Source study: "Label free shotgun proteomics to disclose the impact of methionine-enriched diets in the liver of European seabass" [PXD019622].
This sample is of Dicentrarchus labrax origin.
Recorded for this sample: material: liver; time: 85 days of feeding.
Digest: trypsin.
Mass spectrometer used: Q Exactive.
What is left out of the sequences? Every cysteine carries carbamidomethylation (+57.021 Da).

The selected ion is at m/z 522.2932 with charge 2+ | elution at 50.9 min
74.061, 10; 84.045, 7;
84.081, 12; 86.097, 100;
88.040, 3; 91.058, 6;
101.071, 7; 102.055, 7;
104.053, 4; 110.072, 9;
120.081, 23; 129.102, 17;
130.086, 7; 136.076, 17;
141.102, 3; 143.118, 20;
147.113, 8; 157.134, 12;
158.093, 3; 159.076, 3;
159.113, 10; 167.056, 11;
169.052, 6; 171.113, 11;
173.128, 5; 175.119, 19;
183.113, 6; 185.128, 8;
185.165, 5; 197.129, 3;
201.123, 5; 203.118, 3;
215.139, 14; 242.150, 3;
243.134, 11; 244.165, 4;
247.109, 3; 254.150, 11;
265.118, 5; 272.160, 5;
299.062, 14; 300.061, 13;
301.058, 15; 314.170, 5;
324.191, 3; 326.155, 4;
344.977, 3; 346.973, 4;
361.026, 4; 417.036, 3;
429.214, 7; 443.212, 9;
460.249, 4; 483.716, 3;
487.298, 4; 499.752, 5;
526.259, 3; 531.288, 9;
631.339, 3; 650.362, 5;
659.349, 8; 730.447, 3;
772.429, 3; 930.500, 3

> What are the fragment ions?
84.045 imm Q-NH3, 86.097 imm L/I, 88.040 imm D, 101.071 imm Q, 158.093 y1-NH3, 173.128 a2, 175.119 y1, 183.113 b2-H2O, 201.123 b2, 242.150 internal-AAV, 244.165 a3, 254.150 b3-H2O, 272.160 b3, 460.249 y4, 531.288 y5, 659.349 y6, 772.429 y7, 930.500 y9

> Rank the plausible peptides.
  ISALQAAVDR, probability 90%

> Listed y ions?
y1, y4, y5, y6, y7 and y9.

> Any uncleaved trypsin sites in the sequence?
None were missed.

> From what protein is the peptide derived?
Conserved oligomeric Golgi complex subunit 5 (cog5, A0A8C4EGZ7), residues 93 to 102.

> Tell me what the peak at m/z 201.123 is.
The peak at m/z 201.123 belongs to b2, i.e. the first 2 residues (IS), charge 1+.